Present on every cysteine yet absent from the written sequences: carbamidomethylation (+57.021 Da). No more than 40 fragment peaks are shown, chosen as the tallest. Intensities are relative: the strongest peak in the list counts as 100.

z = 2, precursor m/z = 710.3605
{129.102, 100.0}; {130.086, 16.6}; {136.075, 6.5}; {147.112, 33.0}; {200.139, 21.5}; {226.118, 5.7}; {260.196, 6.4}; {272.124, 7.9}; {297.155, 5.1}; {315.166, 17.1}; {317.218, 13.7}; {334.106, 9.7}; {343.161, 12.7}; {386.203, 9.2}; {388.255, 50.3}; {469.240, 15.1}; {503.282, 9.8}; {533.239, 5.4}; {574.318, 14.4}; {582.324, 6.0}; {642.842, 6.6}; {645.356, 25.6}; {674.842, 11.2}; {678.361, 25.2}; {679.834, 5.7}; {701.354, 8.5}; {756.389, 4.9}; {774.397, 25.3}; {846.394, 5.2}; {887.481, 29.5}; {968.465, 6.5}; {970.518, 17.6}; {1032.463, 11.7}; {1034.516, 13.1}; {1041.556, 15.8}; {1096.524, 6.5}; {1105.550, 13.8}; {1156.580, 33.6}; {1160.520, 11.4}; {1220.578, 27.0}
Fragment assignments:
| m/z | ion |
|---|---|
| 147.112 | y1 +K |
| 260.196 | y2 +I |
| 317.218 | y3 +G |
| 388.255 | y4 +A |
| 503.282 | y5 +D |
| 574.318 | y6 +A |
| 645.356 | y7 +A |
| 774.397 | y8 +E |
| 887.481 | y9 +L |
| 1034.516 | y10 +M(+15.99) |
| 1105.550 | y11 +A |
| 1220.578 | y12 +D |
| 674.842 | y13^2 +K |
| 200.139 | b2 +AK |
| 315.166 | b3 +D |
| 386.203 | b4 +A |
| 533.239 | b5 +M(+15.99) |
| 846.394 | b8 +LEA |
| 1032.463 | b10 +AD |
| 1160.520 | b12 +AG |
| 129.102 | y1-H2O |
| 130.086 | y1-NH3 |
| 756.389 | y8-H2O |
| 970.518 | y10-CH4SO |
| 1041.556 | y11-CH4SO |
| 1156.580 | y12-CH4SO |
| 642.842 | y13-CH4SO^2 |
| 297.155 | b3-H2O |
| 469.240 | b5-CH4SO |
| 582.324 | b6-CH4SO |
| 968.465 | b10-CH4SO |
| 1096.524 | b12-CH4SO |
| 678.361 | parent-CH4SO^2 |
| 701.354 | parent-H2O^2 |
| 272.124 | int. EAA |
| 334.106 | int. DAM(+15.99) |
Interpretation: AKDAM(+15.99)LEAADAGIK - 0.99
Modified residues: oxidation on M5; Formula: C59H102N16O22S; Monoisotopic mass: 1418.7075 Da; Error: -0.8 ppm; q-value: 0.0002; Protein match: Succinate--CoA ligase [ADP-forming] subunit alpha (sucD, A0A0H5B3L8); Residues: 78-91; Observed mass: 1418.706 Da; Specificity: one end was not made by the enzyme

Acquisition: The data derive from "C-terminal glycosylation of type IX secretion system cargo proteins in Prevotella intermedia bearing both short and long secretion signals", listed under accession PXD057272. The sample was sourced from Prevotella intermedia ATCC 25611 = DSM 20706. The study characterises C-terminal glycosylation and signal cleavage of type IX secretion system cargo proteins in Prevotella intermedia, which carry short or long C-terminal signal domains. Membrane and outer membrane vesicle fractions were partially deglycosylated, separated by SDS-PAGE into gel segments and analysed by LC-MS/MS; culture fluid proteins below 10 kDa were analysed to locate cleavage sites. Conditions of this sample: strain: ATCC 25611; medium: brain-heart infusion and tryptic soy broth with hemin, vitamin K and cysteine; time: 24 h growth. The digestion used trypsin. Acquisition was done on Orbitrap Fusion Lumos.